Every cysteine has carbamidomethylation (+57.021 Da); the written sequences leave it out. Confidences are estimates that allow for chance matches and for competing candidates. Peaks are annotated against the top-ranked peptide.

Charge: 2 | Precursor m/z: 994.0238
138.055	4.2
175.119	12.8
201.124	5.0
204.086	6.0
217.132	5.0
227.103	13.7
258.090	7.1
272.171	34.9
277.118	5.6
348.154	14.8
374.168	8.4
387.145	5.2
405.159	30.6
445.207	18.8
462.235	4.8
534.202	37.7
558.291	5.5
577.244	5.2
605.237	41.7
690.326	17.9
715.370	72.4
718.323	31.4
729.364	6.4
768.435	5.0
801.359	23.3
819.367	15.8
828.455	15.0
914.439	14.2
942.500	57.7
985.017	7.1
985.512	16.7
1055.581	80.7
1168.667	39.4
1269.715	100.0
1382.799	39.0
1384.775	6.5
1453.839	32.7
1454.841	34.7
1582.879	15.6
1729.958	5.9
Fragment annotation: [(1269.715, "y11"), (1055.581, "y9"), (715.370, "y6"), (942.500, "y8"), (605.237, "b5"), (1168.667, "y10"), (1382.799, "y12"), (534.202, "b4"), (1454.841, "y13+i"), (1453.839, "y13"), (718.323, "b6"), (405.159, "b3"), (801.359, "b7-H2O"), (445.207, "internal PFEA"), (690.326, "a6"), (985.512, "p-NH3²⁺"), (819.367, "b7"), (1582.879, "y14"), (828.455, "y7"), (348.154, "internal FEA"), (914.439, "b8-H2O"), (175.119, "y1"), (374.168, "internal PFE"), (985.017, "p-H2O²⁺"), (258.090, "b2"), (1729.958, "y15"), (277.118, "internal FE"), (558.291, "internal PFEAI"), (387.145, "b3-H2O"), (577.244, "a5")]
Shortlist:
1) CPFEAITIINLPSNLER (confidence 99%)
Modifications: only the fixed ones
Formula: C88H143N23O27S
Monoisotopic mass: 1986.0244 Da
Error: +4.3 ppm
Backbone bonds with an ion: 11 of 16
Order not shown by the fragments: C1-P2, P12-E16

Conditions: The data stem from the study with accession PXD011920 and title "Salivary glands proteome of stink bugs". enzyme=trypsin. The peptides were measured on Q Exactive Plus.